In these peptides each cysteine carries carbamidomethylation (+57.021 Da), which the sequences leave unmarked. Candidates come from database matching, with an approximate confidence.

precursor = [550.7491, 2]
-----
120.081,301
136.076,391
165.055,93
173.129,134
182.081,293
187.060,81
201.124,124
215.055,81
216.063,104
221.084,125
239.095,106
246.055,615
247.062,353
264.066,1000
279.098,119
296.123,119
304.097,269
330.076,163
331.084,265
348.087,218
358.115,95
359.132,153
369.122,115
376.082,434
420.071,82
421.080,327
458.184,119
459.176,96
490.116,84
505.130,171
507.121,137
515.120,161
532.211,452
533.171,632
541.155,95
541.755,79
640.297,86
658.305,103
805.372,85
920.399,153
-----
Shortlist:
* VTDSGPTFNY: very likely
Formula: C49H69N11O18
Precursor error: +1.3 ppm
Bonds covered: 4 of 9
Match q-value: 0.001
Taxon: Homo sapiens
Neutral mass: 1099.484 Da
Order taken from the database: V1-T2, D3-T7
Identified fragments:
- immonium F, 120.081
- immonium Y, 136.076
- a(2), 173.129
- y(1), 182.081
- b(2), 201.124
- y(2)-NH3, 279.098
- y(2), 296.123
- b(7)-H2O, 640.297
- b(7), 658.305
- b(8), 805.372

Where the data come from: Material from Homo sapiens was analysed. No enzymatic digestion preceded the measurement of these peptides. Fragmented using HCD.